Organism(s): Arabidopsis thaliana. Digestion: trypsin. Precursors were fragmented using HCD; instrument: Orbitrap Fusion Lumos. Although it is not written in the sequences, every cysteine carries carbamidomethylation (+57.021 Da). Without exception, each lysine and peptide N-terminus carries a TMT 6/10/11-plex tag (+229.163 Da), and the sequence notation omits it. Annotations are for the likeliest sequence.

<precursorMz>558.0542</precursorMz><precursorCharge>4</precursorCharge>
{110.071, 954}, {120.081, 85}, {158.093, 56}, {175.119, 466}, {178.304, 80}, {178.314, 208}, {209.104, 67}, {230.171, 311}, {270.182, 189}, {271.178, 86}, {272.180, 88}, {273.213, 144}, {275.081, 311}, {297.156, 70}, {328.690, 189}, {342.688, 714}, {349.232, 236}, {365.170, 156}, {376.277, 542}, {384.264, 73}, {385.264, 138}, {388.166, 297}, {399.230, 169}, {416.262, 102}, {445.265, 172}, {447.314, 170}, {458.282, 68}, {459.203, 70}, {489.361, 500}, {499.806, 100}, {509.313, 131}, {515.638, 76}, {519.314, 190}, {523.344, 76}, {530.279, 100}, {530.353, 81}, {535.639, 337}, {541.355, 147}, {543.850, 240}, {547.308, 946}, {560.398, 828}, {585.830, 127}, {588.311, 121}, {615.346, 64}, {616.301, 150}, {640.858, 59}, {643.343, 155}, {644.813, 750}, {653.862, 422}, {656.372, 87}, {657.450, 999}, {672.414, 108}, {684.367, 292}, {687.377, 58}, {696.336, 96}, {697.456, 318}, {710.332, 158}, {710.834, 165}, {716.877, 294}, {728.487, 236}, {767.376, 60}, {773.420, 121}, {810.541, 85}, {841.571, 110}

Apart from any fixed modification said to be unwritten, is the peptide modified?
Modifications to report: none.

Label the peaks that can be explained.
y1 +K = 376.28 | y2 +I = 489.36 | y3 +A = 560.40 | y4 +H = 697.46 | y4(2+) = 349.23 | y5 +L = 810.54 | y7(2+) +GM = 499.81 | y9(2+) +GD = 585.83 | y10(2+) +D = 643.34 | y11(2+) +F = 716.88 | y12(2+) +L = 773.42 | b3 +GPY = 547.31 | b4 +H = 684.37 | b4(2+) = 342.69 | b5(2+) +L = 399.23 | b7(2+) +FD = 530.28 | b9(2+) +GD = 616.30 | b10(2+) +G = 644.81 | b11(2+) +M = 710.33 | a3 = 519.31 | a4 = 656.37 | int. HA = 209.10 | H immonium = 110.07 | F immonium = 120.08 | intact tag = 230.17 | b11(2+) iso1 = 710.83

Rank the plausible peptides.
GPYHLFDGDGMLHAIK 0.99

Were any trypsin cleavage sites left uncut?
Zero.

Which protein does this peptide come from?
Probable carotenoid cleavage dioxygenase 4, chloroplastic (CCD4, O49675), residues 155 to 170 (other genes whose proteins hold it: 4).

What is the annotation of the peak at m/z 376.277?
That's y1 at m/z 376.277, in other words the last residue (K), charge 1+.

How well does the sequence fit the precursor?
That is an error of +2.6 ppm, since the calculated m/z is 558.0527.